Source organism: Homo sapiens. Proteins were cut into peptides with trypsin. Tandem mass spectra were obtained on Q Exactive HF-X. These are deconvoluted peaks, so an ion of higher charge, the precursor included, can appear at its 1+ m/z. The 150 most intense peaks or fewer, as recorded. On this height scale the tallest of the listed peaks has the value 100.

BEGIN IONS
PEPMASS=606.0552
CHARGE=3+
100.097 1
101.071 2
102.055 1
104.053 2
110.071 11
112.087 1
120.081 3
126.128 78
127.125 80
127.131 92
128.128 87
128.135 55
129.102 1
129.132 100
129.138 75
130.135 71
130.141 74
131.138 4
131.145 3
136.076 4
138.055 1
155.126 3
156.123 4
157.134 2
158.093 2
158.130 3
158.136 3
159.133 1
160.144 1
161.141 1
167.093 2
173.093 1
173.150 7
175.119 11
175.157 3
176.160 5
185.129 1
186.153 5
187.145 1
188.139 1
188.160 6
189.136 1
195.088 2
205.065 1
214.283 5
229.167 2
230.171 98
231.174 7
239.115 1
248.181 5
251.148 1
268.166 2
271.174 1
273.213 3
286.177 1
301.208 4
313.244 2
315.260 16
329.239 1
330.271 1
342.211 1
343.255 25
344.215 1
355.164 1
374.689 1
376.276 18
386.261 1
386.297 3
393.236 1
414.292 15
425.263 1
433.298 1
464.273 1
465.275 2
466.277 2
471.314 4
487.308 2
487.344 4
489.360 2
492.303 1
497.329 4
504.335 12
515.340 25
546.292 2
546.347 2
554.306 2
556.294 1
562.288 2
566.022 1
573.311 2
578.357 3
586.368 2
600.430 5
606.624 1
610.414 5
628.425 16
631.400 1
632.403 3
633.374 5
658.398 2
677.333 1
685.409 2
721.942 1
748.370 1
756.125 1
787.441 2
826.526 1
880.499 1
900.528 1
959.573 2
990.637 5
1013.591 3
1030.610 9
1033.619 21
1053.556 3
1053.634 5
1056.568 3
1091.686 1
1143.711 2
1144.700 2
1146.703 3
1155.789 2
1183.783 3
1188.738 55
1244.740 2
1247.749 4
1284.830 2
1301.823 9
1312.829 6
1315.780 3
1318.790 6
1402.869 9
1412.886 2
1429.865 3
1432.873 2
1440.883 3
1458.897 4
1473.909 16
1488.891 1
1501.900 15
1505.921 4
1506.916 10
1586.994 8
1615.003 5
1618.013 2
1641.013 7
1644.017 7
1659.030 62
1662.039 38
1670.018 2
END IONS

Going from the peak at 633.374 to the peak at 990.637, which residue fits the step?
The peaks are 357.263 apart, matching lysine (K) with a TMT 6/10/11-plex tag with residue mass 357.258.

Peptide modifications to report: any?
Yes. The peptide carries the following: a TMT 6/10/11-plex tag on the N-terminus, a TMT 6/10/11-plex tag on K7 and a TMT 6/10/11-plex tag on K10.

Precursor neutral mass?
A neutral mass of 1815.144 Da follows from (m/z − 1.00728) × 3.

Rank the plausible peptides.
(tmt)-LATLPTK(tmt)EQK(tmt), high

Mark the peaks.
101.07: Q immonium, 102.06: E immonium, 126.13: reporter, 127.13: reporter, 127.13: reporter, 128.13: reporter, 128.14: reporter, 129.13: reporter, 129.14: reporter, 130.14: reporter, 130.14: reporter, 131.14: reporter, 131.15: reporter, 230.17: tag ion, 231.17: tag ion isotope, 268.17: int ATL-H2O, 286.18: int ATL, 315.26: a1, 343.26: b1, 376.28: y1, 386.30: a2, 414.29: b2, 487.31: y2-NH3, 487.34: a3, 497.33: b3-H2O, 504.34: y2, 515.34: b3, 546.35: y5^2, 600.43: a4, 610.41: b4-H2O, 628.43: b4, 633.37: y3, 685.41: int PTK(tmt)E, 826.53: b6, 990.64: y4, 1091.69: y5, 1155.79: a7, 1183.78: b7, 1188.74: y6, 1284.83: a8, 1301.82: y7, 1312.83: b8, 1402.87: y8, 1412.89: a9, 1440.88: b9, 1473.91: y9

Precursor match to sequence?
Taking 606.0552 as the calculated m/z, the error equals 0.0 ppm.

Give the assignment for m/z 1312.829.
m/z 1312.829 corresponds to b8, i.e. the first 8 residues (LATLPTKE), charge 1+.

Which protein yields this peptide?
Phosphatidylinositol 4-kinase beta (PI4KB, Q9UBF8), residues 339 to 348.